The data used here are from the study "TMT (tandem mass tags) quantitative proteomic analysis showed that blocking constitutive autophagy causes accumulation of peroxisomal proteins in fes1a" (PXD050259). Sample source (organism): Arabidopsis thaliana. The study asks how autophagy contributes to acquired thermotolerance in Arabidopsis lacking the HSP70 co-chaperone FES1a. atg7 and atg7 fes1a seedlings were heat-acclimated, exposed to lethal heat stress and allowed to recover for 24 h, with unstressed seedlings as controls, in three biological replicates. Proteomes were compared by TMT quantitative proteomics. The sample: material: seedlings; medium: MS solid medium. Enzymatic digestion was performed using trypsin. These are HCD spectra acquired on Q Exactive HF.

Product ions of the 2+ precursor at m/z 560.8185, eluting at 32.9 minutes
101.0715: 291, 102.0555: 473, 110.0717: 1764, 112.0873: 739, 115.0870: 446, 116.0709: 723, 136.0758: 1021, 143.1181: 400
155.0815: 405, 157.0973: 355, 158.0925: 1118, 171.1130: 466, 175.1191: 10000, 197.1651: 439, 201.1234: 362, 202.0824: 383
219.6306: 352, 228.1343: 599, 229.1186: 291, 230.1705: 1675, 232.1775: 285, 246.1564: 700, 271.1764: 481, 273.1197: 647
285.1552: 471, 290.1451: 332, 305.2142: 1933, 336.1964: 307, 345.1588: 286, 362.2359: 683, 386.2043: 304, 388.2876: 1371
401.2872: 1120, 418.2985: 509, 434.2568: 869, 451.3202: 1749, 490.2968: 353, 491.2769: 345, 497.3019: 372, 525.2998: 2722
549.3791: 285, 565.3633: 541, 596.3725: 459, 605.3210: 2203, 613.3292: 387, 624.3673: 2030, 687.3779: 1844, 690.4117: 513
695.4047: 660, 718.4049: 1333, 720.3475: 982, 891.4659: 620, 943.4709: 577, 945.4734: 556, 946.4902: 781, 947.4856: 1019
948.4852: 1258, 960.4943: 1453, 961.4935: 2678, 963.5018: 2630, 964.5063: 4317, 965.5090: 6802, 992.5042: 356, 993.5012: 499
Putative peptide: (+304.21)-EGNIIDR (secure, 98%)
PTMs: a TMTpro tag on the N-terminus
Molecular formula: C41[13C]7H82N12[15N]2O16
Mass error: +1.4 ppm
Explained intensity: 32%
Bond coverage: 6 of 6
Protein match: Thioredoxin H5 (TRX5, Q39241)
Taxon: Arabidopsis thaliana
Measured neutral mass: 1119.622 Da
Order not fixed by the main ion series: none
Peak annotations:
immonium E 102.0555
immonium R-NH3 112.0873
y1-NH3 158.0925
y1 175.1191
y2-NH3 273.1197
internal GNI 285.1552
y2 290.1451
cleaved tag 305.2142
y3-NH3 386.2043
b1 434.2568
b2 491.2769
b3 605.3210
y5-NH3 613.3292
y6 687.3779
a4 690.4117
b4 718.4049